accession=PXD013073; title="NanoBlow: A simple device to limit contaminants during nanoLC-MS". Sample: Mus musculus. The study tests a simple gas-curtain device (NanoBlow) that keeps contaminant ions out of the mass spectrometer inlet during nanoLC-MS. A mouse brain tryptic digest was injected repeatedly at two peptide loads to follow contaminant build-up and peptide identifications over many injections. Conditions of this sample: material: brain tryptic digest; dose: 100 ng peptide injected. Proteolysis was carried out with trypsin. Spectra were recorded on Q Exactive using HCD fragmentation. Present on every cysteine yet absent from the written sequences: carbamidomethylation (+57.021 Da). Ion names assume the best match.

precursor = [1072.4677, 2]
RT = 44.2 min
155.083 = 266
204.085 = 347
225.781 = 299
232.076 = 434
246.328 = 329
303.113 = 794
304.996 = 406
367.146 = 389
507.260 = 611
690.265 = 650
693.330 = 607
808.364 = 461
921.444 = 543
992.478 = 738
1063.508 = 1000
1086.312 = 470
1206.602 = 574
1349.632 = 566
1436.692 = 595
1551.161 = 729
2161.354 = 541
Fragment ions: 507.260 y4, 693.330 y6, 808.364 y7, 921.444 y8, 992.478 y9, 1063.508 y10, 1349.632 y14, 1436.692 y15, 232.076 b2, 303.113 b3, 690.265 b8-H2O, 204.085 a2
Putative IDs: {"CAASGSSSSGSAAAALDADCSLK": "90%"}
PTMs: only the fixed ones
Molecular formula: C82H138N26O37S2
Source protein: Lysophosphatidylserine lipase ABHD12 (Abhd12, Q99LR1)
Protein positions: 15-37